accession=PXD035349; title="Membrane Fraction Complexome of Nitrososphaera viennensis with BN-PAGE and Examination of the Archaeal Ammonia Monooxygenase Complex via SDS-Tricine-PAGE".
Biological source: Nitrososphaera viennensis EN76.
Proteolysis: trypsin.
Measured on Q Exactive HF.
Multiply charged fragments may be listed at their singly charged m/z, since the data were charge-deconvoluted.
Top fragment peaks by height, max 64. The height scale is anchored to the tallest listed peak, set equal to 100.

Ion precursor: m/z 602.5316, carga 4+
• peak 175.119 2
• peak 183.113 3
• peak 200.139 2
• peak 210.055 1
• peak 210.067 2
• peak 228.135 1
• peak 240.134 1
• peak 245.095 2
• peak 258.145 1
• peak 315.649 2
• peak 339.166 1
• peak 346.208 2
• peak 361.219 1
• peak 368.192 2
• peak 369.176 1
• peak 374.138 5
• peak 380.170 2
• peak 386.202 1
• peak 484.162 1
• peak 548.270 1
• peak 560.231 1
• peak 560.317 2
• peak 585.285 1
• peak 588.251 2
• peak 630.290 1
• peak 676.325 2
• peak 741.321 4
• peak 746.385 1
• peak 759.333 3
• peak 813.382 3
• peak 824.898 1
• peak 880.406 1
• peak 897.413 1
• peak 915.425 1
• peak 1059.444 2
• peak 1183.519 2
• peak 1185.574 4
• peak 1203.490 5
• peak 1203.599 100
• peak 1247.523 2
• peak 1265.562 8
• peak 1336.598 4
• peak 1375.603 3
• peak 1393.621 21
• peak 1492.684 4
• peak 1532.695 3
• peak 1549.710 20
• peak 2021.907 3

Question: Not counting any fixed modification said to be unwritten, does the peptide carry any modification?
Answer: Yep: oxidation on M6.

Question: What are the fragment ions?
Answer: y3 346.21, y5 548.27, y6 676.33, y7 813.38, y12 1265.56, y13 1336.60, y14 1393.62, y15 1492.68, y16 1549.71, y17++ 824.90, y20 2021.91, b2 228.14, b4 386.20, b6 630.29, b7 759.33, b9 915.43, y2-NH3 258.15, y14-H2O 1375.60, y16-NH3 1532.70, y18-H2O++ 880.41, b4-H2O 368.19, b4-NH3 369.18, b7-H2O 741.32, b9-H2O 897.41, a2 200.14, internal PM[+15.9949]E 374.14

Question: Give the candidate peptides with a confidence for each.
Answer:
* QVSAPM[+15.9949]EVGVGAGSGNHHQSDAQK: near certain

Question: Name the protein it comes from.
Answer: Major facilitator superfamily transporter (NVIE_014470, A0A060HJI2), residues 193 to 216.

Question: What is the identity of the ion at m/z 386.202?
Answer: The peak at m/z 386.202 is b4: the first 4 residues (QVSA), charge 1+.

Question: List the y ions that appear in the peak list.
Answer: y3, y5, y6, y7, y12, y13, y14, y15, y16, y17 and y20.

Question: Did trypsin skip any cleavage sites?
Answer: Missed cleavages: none.